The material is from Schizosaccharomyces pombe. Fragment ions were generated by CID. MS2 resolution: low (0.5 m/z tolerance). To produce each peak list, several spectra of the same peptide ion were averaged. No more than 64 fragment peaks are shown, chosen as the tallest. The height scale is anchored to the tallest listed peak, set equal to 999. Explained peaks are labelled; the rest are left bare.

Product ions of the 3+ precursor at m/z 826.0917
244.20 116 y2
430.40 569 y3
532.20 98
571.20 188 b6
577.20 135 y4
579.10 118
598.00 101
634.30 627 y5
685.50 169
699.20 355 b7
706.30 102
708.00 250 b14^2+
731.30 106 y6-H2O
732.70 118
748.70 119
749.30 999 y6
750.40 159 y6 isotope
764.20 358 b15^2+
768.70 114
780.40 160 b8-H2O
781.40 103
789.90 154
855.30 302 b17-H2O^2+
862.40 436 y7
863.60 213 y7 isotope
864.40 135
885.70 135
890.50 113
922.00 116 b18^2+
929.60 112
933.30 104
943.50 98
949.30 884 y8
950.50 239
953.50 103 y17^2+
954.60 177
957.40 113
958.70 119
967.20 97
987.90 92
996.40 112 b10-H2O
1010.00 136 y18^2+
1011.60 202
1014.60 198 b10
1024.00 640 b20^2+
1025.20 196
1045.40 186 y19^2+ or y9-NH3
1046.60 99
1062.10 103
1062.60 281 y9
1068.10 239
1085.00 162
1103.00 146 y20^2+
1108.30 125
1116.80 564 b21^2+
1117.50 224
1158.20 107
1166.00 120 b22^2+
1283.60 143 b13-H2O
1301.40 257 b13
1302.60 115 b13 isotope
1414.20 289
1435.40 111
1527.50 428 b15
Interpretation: SALDALQVSEASEIISLDGFWPK 0.99
Elemental formula: C112H174N26O37; Matched intensity: 67%; Protein match: Probable cysteine--tRNA ligase (SPAC29E6.06c, Q09860); Residues: 173-195; Organism: Schizosaccharomyces pombe